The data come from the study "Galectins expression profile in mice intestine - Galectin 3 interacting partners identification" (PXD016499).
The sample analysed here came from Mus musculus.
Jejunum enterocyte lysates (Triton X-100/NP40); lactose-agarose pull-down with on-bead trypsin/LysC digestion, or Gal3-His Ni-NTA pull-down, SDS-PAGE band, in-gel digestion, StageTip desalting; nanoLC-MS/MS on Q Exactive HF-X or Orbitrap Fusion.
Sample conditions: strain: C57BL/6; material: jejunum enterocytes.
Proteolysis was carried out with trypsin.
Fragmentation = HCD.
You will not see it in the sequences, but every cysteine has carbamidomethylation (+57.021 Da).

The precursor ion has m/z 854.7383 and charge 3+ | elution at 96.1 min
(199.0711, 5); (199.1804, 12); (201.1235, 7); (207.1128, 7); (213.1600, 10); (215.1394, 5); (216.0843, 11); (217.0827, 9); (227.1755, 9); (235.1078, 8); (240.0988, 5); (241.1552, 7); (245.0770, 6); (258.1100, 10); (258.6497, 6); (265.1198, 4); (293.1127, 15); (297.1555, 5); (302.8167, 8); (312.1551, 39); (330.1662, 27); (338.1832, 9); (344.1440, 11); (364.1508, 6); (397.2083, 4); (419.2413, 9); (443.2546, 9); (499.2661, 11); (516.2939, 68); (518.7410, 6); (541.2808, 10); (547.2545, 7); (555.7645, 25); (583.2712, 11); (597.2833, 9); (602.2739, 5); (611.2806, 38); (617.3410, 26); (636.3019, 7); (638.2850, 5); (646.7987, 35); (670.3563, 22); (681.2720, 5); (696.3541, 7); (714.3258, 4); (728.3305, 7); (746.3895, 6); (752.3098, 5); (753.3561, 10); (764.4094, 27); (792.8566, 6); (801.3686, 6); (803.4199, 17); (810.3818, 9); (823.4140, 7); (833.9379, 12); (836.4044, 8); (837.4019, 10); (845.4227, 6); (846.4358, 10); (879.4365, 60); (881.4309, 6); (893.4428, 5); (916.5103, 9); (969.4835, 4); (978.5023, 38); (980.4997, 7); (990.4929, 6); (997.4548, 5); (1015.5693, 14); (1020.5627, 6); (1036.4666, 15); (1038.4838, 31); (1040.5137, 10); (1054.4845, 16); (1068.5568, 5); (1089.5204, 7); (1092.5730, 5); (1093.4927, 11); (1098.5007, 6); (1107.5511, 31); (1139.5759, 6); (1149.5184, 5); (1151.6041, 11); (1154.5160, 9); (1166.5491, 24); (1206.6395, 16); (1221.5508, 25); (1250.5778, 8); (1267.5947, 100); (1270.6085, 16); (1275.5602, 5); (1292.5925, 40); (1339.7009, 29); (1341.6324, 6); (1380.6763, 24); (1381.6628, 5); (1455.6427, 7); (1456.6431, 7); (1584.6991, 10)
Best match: no peptide assigned
Observed mass: 2561.193 Da